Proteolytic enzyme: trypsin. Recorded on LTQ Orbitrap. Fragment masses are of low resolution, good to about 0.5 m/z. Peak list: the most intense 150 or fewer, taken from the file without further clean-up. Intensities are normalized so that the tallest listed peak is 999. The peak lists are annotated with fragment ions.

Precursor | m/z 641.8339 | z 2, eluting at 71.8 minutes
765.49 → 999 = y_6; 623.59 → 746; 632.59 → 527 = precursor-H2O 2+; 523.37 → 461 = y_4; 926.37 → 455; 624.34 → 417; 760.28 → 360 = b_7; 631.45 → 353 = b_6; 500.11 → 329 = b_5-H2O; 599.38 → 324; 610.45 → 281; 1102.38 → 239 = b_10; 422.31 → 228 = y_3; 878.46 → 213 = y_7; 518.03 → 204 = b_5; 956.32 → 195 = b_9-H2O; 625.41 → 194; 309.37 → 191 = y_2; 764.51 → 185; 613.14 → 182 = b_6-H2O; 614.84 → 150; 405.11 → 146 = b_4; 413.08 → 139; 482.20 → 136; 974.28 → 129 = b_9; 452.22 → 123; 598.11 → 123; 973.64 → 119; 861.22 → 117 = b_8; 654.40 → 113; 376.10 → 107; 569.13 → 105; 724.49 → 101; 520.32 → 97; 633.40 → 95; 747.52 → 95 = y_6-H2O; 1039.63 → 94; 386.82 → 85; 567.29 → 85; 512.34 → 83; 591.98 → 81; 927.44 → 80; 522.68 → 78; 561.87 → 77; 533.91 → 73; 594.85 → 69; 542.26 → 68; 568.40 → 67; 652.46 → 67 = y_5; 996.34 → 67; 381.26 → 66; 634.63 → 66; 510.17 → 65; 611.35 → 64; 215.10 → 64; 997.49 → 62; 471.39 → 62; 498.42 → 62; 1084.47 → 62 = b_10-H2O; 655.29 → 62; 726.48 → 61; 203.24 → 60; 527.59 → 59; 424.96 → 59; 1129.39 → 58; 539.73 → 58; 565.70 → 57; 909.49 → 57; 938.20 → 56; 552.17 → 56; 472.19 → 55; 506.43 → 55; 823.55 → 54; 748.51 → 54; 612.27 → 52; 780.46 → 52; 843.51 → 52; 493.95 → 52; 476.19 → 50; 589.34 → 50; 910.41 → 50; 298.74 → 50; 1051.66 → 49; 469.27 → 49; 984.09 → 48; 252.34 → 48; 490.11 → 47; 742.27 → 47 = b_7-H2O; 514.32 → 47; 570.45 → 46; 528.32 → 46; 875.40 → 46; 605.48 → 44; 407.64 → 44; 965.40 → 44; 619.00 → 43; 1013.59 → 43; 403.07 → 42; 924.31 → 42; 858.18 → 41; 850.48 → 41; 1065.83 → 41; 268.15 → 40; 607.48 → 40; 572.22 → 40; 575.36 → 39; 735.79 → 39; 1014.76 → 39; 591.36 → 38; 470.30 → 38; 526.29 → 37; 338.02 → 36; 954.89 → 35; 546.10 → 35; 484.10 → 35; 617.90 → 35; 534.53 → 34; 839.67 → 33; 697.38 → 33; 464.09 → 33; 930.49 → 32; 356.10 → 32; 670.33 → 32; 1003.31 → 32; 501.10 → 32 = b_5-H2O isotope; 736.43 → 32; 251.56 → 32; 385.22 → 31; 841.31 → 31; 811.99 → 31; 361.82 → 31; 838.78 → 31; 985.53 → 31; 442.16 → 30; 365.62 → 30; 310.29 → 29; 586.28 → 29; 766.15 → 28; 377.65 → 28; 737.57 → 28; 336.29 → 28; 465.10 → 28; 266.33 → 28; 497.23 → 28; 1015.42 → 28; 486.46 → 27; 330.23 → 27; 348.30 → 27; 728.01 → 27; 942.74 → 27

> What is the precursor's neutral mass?
From (m/z − 1.00728) × 2 we get 1281.653 Da.

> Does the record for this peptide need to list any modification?
Yes; a heavy SILAC label on R11.

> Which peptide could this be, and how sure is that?
DSDSILETLQR[+6.0201] (very strong, 99%)